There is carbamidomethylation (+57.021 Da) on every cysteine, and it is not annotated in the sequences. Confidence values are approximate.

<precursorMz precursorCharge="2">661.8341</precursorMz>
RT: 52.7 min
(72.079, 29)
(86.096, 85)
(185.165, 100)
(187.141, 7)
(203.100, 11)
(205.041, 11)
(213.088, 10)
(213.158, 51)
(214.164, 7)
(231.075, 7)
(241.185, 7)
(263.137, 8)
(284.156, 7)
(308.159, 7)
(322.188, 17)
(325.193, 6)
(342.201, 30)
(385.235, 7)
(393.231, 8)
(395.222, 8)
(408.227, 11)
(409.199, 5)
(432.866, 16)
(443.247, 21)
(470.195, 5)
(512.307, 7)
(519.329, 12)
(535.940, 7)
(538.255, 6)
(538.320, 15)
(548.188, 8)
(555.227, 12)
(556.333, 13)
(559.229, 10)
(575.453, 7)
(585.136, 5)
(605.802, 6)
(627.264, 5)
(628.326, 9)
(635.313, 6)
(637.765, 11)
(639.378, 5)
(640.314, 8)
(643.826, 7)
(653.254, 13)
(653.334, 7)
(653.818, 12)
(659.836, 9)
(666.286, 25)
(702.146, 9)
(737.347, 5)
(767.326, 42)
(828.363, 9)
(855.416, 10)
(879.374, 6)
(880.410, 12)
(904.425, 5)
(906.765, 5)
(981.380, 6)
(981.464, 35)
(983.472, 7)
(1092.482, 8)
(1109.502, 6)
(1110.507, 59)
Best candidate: LVETLTDNDFR
Certainty: 99%
Could also be: none in contention
Mods: none | Chemical formula: C57H91N15O21 | Calculated monoisotopic mass: 1321.6514 Da | Error: +1.7 ppm | Explained intensity: 59% | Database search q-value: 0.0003
Marked peaks: imm V at 72.079, imm L/I at 86.096, a2 at 185.165, b2 at 213.158, y2 at 322.188, b3 at 342.201, b4 at 443.247, b5-H2O at 538.320, b5 at 556.333, b6-H2O at 639.378, y5 at 666.286, y6 at 767.326, y7 at 880.410, y8 at 981.464, b9-H2O at 983.472, y9-H2O at 1092.482, y9 at 1110.507

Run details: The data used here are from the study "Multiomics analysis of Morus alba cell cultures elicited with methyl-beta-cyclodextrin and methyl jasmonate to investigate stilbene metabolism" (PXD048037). Organism(s): Morus alba. Conditions of this sample: material: suspension culture cells; extract: total protein, phenol extraction, tryptic digest. The protein sample was treated with trypsin for digestion. MS instrument: 6550 iFunnel Q-TOF LC/MS | fragmentation: CID.